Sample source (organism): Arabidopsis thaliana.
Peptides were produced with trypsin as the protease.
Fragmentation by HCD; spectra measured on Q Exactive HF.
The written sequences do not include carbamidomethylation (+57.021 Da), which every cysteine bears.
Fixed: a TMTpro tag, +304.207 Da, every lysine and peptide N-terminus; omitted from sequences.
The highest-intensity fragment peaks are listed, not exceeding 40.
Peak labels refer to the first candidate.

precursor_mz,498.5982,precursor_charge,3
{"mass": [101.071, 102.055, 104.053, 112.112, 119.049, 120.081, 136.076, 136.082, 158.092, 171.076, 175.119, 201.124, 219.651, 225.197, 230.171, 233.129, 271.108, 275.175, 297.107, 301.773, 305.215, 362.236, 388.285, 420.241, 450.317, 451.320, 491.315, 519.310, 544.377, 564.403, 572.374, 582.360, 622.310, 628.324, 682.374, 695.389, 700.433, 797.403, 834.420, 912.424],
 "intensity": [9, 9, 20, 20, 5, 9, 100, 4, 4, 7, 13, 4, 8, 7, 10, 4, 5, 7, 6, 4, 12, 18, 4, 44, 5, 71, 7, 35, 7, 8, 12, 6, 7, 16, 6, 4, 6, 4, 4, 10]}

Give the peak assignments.
imm. M 104.05; imm. Y 136.08; cleaved tag 305.22; b1 420.24; y1 451.32; a2 491.32; b2 519.31; y2 582.36; b3 682.37; b4 797.40; b5 912.42

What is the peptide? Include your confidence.
DVYDDMK
Confidence: 0.99

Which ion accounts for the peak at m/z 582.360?
m/z 582.360: y2, the last 2 residues (MK), charge 1+.

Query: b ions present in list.
b1, b2, b3, b4 and b5.

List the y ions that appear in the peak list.
y1 and y2.